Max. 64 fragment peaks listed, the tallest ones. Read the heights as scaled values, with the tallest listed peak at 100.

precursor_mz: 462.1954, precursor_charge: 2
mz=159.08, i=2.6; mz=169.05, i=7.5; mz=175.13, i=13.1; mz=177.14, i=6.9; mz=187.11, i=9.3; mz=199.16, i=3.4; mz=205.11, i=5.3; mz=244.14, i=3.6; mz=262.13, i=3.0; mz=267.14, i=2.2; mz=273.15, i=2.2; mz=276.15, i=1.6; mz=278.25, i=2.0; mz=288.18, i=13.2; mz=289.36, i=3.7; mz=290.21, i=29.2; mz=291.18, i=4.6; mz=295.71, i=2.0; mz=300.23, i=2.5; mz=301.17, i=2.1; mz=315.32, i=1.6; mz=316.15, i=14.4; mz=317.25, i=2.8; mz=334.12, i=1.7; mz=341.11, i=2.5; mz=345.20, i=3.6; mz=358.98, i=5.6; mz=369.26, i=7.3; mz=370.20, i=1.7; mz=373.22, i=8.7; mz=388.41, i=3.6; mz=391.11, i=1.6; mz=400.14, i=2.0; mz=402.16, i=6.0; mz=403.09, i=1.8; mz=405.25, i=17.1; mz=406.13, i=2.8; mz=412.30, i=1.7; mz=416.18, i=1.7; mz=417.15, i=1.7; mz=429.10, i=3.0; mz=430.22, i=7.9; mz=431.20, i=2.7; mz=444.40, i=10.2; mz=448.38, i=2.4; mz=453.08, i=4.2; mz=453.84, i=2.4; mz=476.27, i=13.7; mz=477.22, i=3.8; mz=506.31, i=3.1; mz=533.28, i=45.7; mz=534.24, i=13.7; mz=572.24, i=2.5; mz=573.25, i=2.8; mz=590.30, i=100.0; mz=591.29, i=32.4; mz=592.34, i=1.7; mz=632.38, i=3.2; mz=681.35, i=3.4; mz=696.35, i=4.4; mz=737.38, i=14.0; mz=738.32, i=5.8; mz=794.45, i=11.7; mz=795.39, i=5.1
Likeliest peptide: EGFGGADDR
P(correct): 0.99
Formula: C37H54N12O16
Precursor error: -2.0 ppm
Explained intensity: 75%
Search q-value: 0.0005
Neutral mass: 922.376 Da
Marked peaks:
- 175.13: y1
- 290.21: y2
- 405.25: y3
- 476.27: y4
- 533.28: y5
- 267.14: y5^2
- 590.30: y6
- 737.38: y7
- 369.26: y7^2
- 794.45: y8
- 187.11: b2
- 448.38: b5
- 273.15: y2-17
- 572.24: y6-18
- 573.25: y6-17
- 169.05: b2-18
- 316.15: b3-18
- 373.22: b4-18
- 430.22: b5-18
- 159.08: a2
- 406.13: y3 13C
- 431.20: b5-18 13C
- 477.22: y4 13C
- 534.24: y5 13C
- 591.29: y6 13C
- 738.32: y7 13C
- 795.39: y8 13C

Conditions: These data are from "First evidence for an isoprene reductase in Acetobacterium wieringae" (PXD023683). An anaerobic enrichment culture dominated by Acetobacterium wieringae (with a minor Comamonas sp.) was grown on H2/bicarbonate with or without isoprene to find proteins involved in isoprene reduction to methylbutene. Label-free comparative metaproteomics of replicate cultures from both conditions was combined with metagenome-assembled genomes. Sample conditions: organism: enrichment culture (Acetobacterium wieringae and Comamonas sp.); material: cells; medium: H2/bicarbonate minimal medium; treatment: no isoprene; time: 10 days. Protease: trypsin. Which instrument and fragmentation? Orbitrap Fusion Lumos and HCD. Fragment m/z values are accurate only to about 0.5.